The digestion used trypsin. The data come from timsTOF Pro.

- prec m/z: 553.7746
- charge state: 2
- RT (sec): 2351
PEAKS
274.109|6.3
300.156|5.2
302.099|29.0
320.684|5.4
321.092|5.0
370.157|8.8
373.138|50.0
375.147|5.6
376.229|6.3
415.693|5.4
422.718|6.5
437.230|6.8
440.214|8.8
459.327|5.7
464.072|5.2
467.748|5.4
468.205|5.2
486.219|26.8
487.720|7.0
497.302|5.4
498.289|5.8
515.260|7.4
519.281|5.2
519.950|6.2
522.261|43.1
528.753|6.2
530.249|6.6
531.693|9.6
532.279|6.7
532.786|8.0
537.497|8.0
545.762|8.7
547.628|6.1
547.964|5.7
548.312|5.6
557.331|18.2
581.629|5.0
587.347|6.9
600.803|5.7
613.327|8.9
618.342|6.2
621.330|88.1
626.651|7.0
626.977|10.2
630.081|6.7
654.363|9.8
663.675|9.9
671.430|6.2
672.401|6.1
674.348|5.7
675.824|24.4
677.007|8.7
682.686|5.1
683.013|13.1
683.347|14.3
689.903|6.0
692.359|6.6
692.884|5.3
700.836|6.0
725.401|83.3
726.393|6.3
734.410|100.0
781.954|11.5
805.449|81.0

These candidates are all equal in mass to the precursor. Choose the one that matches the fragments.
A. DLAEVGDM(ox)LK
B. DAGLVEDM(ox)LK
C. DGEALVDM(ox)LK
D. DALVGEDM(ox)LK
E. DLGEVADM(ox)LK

Selected: C, DGEALVDM(ox)LK.

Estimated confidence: almost certain, 99%
Ion assignments: 522.261 [y4], 621.330 [y5], 734.410 [y6], 805.449 [y7], 467.748 [y8++], 302.099 [b3], 373.138 [b4], 486.219 [b5], 557.331 [y5-CH4SO], 468.205 [b5-H2O]